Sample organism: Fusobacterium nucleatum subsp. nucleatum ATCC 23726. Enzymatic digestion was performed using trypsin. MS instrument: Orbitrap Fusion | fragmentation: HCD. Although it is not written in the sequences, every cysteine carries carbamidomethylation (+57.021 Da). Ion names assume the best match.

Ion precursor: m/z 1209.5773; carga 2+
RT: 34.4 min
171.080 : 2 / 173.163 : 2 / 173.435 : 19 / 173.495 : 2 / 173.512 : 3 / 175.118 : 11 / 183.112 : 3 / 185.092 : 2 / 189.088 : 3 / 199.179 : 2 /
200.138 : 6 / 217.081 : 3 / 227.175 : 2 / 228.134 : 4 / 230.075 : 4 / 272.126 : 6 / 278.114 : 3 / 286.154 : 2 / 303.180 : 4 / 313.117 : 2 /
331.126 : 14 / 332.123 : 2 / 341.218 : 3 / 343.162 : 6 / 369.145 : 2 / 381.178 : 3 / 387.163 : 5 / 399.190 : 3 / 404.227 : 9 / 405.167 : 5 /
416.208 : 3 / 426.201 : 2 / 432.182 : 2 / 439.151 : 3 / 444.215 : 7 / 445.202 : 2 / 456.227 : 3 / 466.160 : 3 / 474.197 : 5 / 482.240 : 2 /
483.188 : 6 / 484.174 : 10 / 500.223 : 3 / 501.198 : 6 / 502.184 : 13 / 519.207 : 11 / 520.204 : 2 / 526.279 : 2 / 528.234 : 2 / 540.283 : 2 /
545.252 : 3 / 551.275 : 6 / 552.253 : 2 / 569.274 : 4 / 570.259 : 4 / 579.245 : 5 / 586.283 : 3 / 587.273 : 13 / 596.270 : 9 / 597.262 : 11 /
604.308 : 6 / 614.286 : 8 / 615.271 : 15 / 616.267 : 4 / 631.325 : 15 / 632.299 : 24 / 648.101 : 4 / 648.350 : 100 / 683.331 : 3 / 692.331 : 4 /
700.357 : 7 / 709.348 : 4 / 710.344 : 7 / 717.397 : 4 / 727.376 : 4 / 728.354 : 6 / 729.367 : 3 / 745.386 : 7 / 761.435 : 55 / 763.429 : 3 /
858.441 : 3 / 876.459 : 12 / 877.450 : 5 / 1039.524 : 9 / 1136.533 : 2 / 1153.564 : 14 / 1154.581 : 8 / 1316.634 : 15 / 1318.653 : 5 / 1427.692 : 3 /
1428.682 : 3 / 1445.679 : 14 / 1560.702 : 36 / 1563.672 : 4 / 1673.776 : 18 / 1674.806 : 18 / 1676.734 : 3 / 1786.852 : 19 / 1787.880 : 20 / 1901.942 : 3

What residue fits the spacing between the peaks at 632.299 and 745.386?
The gap comes to 113.087. The residue that fits is leucine or isoleucine (L/I), residue mass 113.084.

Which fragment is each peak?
{"y1 +R": 175.118, "y2 +Q": 303.180, "y3 +T": 404.227, "y5 +PF": 648.350, "y6 +I": 761.435, "y7 +D": 876.459, "y8 +Y": 1039.524, "y9 +N": 1153.564, "y10 +Y": 1316.634, "y11 +E": 1445.679, "y12 +D": 1560.702, "y13 +I": 1673.776, "y14 +L": 1786.852, "b2 +ST": 189.088, "b4 +TD": 405.167, "b5 +N": 519.207, "b6 +I": 632.299, "b7 +L": 745.386, "y2-NH3": 286.154, "y5-NH3": 631.325, "y9-NH3": 1136.533, "b3-H2O": 272.126, "b5-H2O": 501.198, "b5-NH3": 502.184, "b6-H2O": 614.286, "b6-NH3": 615.271, "b7-H2O": 727.376, "b7-NH3": 728.354, "NI-CO internal": 200.138, "TD internal": 217.081, "IL internal": 227.175, "NI internal": 228.134, "YN internal": 278.114, "TDN-H2O internal": 313.117, "TDN internal": 331.126, "NIL internal": 341.218, "DNI internal": 343.162}

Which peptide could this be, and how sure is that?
{"STTDNILIDEYNYDIPFTQR": "highly likely, 90%", "STTDNILLDEYNYDIPFTQR": "less likely, 10%"}
Mass alone cannot separate the I and L versions.

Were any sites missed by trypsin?
None were missed.

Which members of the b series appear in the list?
b2, b4, b5, b6 and b7.